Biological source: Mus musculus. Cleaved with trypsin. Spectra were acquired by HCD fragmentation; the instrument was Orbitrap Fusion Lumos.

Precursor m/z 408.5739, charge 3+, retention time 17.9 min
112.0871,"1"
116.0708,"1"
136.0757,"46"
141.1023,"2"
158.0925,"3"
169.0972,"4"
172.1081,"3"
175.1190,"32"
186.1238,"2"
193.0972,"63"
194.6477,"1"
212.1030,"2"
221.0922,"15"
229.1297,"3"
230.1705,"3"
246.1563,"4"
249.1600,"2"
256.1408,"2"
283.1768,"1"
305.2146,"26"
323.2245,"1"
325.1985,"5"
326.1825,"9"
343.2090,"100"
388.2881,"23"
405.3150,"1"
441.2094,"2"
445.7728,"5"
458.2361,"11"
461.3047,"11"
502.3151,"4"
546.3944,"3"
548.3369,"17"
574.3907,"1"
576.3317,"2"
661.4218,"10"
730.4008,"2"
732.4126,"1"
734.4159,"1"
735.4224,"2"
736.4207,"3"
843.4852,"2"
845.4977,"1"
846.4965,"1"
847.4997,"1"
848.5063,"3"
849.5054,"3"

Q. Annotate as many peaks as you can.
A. 175.1190 -> y1 +R; 246.1563 -> y2 +A; 343.2090 -> y3 +P; 172.1081 -> y3++; 458.2361 -> y4 +D; 445.7728 -> y5++ +K(+304.21); 502.3151 -> y6++ +L; 221.0922 -> b2 +GY; 158.0925 -> y1-NH3; 229.1297 -> y2-NH3; 325.1985 -> y3-H2O; 326.1825 -> y3-NH3; 441.2094 -> y4-NH3; 193.0972 -> a2; 141.1023 -> internal PA-CO; 169.0972 -> internal PA; 546.3944 -> internal LK(+304.21); 548.3369 -> internal K(+304.21)D; 661.4218 -> internal LK(+304.21)D; 112.0871 -> R-NH3 immonium; 136.0757 -> Y immonium; 305.2146 -> whole tag

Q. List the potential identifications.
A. GYLK(+304.21)DPAR
Certainty: 99%
Other candidates: -

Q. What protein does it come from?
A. Long-chain-fatty-acid--CoA ligase 1 (Acsl1, P41216), residues 519 to 526.